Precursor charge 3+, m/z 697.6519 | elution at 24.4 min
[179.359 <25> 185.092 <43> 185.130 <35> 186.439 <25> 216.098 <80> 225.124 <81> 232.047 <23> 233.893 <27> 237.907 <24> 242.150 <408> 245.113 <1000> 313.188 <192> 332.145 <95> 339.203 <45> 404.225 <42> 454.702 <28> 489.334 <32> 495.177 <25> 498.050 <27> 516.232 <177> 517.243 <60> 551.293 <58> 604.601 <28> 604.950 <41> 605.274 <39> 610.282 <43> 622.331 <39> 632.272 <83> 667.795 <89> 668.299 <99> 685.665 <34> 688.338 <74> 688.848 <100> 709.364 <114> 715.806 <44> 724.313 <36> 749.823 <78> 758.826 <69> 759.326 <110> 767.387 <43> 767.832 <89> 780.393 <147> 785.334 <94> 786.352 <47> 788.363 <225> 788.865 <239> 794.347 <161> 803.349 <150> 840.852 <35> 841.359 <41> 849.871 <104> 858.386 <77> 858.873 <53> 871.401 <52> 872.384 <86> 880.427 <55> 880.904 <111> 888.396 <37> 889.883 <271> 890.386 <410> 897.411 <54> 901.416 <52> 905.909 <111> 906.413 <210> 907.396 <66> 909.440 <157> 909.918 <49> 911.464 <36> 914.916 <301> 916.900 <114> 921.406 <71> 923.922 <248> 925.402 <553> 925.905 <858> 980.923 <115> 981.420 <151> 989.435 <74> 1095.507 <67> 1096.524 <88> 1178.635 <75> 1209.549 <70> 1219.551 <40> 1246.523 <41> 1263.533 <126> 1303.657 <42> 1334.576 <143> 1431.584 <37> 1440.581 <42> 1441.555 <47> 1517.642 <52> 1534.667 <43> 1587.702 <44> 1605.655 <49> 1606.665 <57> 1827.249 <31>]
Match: IQAPIQGHYAEHDDPSSPE
Est. probability: 90%
Close rivals: none in contention
Mods: none | Theoretical neutral mass: 2089.9341 Da | Precursor error: -0.1 ppm | Backbone bonds with an ion: 8 of 18 | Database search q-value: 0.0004 | Species: Ferrimicrobium acidiphilum | Observed mass: 2089.934 Da | Cleavage: one end was not made by the enzyme
Annotation: 225.124 b(2)-NH3; 242.150 b(2); 245.113 y(2); 313.188 b(3); 332.145 y(3); 339.203 int PIQ; 516.232 y(5); 788.363 b(14)^2; 788.865 b(14)^2+i; 841.359 y(15)^2; 871.401 b(16)-H2O^2; 889.883 y(16)^2; 890.386 y(16)^2+i; 914.916 b(17)-H2O^2; 916.900 y(17)-NH3^2; 923.922 b(17)^2; 925.402 y(17)^2; 925.905 y(17)^2+i; 980.923 y(18)-NH3^2; 981.420 y(18)-NH3^2+i; 989.435 y(18)^2; 1440.581 y(13)

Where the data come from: Taxon: Ferrimicrobium acidiphilum DSM 19497. The proteins were cleaved with trypsin. The spectra come from Orbitrap Fusion, and fragmentation was by HCD.